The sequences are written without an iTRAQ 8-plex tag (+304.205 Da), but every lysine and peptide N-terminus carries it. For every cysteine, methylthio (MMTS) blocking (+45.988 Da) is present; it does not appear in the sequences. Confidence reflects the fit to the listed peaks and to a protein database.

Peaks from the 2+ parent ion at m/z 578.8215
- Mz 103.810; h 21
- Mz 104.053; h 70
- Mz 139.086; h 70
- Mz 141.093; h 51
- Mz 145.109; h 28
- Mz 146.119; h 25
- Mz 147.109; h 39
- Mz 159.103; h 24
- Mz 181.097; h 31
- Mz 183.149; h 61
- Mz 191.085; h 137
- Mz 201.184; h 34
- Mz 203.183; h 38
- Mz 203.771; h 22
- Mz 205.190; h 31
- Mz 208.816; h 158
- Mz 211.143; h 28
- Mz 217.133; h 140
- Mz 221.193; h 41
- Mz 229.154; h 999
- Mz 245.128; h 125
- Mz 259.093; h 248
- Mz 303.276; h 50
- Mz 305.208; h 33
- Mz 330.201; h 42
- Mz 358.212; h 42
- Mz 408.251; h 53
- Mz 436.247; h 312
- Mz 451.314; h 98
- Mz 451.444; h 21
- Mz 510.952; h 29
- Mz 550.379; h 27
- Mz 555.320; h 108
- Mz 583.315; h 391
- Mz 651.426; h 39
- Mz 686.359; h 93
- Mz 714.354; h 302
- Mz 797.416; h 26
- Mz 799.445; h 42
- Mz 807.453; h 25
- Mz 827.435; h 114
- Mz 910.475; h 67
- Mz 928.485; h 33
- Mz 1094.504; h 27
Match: MFMLTPL
ID confidence: 95%
Modifications: only the fixed ones | Calculated mass: 1155.6339 Da | Mass error: -4.7 ppm | Explained intensity: 67% | Cleavages seen: 5 of 6 | From protein: Alpha-galactosidase (CFC21_006525, A0A9R1IQE1)
Fragment annotation:
104.05	Imm-M
211.14	y2-H2O
217.13	internal ML-CO
229.15	y2
245.13	internal ML
305.21	whole tag
330.20	y3
408.25	a1
436.25	b1
555.32	a2
583.32	b2
686.36	a3
714.35	b3
799.45	a4
827.44	b4
910.48	b5-H2O
928.49	b5

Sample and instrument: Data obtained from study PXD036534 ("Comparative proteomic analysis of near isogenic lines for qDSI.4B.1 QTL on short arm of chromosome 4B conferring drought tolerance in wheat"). The sample derives from Triticum aestivum. Digestion enzyme: trypsin. The experiment used Q Exactive HF as its mass spectrometer.